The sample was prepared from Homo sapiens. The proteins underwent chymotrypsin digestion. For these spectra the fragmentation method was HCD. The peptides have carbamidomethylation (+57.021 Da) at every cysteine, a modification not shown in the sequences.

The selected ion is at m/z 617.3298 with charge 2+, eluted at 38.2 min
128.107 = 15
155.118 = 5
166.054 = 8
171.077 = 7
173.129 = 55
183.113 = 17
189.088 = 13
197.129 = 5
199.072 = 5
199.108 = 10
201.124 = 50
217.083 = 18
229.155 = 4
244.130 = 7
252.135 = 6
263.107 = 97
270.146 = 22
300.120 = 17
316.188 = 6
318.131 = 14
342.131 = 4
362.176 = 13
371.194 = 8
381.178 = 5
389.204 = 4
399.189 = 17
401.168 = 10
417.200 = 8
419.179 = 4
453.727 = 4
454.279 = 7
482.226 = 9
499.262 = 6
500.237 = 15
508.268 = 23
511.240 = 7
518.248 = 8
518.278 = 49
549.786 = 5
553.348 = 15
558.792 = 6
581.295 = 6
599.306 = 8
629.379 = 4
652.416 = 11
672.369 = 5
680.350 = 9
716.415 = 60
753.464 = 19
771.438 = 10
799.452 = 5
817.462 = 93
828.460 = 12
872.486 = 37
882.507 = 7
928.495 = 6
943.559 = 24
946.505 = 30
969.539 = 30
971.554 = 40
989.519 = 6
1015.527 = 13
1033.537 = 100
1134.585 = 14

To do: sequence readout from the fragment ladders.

The 2+ precursor ion, m/z 617.3298, has neutral mass 1232.645 Da.

Beginning at water plus a proton (19.018), read the y ions from the C-terminus:
y1 166.054: +147.036 = M(+15.99)
y2 263.107: +97.053 = P
y3 362.176: +99.069 = V
y4 518.278: +156.102 = R
y6 716.415: +198.137 = perhaps V + V
y7 817.462: +101.047 = T
y8 946.505: +129.043 = E
y9 1033.537: +87.032 = S
y10 1134.585: +101.048 = T
Last y ion to whole peptide (MH+): 99.07 = V

Reading the b ions from the N-terminus, with a proton (1.007) as the start:
b2 201.124: +200.117 = possibly L/I + S, or T + V (order not shown)
b4 417.200: +216.076 = possibly D + T, or E + S (order not shown)
b5 518.248: +101.048 = T
b(n) 872.486: +354.238 = a stretch that the mass alone does not identify
b(n) 971.554: +99.068 = V
How far from the last b ion to MH+ minus water? 244.09 = possibly D + E, or M(+15.99) + P (order not shown)

Partial sequence: VTSET[gap 198.137]RVPM(+15.99).

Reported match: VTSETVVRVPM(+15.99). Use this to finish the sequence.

198.137: VV, 198.137 by calculation
Total: 1232.643 Da calculated, 1232.645 Da from the precursor.

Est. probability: 99%
Matched peaks: y1 at 166.054 | internal TS-H2O at 171.077 | a2 at 173.129 | b2-H2O at 183.113 | internal TS at 189.088 | internal VP at 197.129 | internal SE-H2O at 199.072 | y2-CH4SO at 199.108 | b2 at 201.124 | internal SE at 217.083 | y2 at 263.107 | b3-H2O at 270.146 | internal TSE-H2O at 300.120 | internal TSE at 318.131 | y3 at 362.176 | a4 at 389.204 | b4-H2O at 399.189 | b4 at 417.200 | internal TSET at 419.179 | y4-CH4SO at 454.279 | b5-H2O at 500.237 | y9-H2O++ at 508.268 | b5 at 518.248 | y4 at 518.278 | y5-CH4SO at 553.348 | y10-H2O++ at 558.792 | b6-H2O at 599.306 | y6-CH4SO at 652.416 | y6 at 716.415 | y7-CH4SO at 753.464 | y7-H2O at 799.452 | y7 at 817.462 | b8 at 872.486 | y8-CH4SO at 882.507 | y8-H2O at 928.495 | a9 at 943.559 | y8 at 946.505 | y9-CH4SO at 969.539 | b9 at 971.554 | y9-H2O at 1015.527 | y9 at 1033.537 | y10 at 1134.585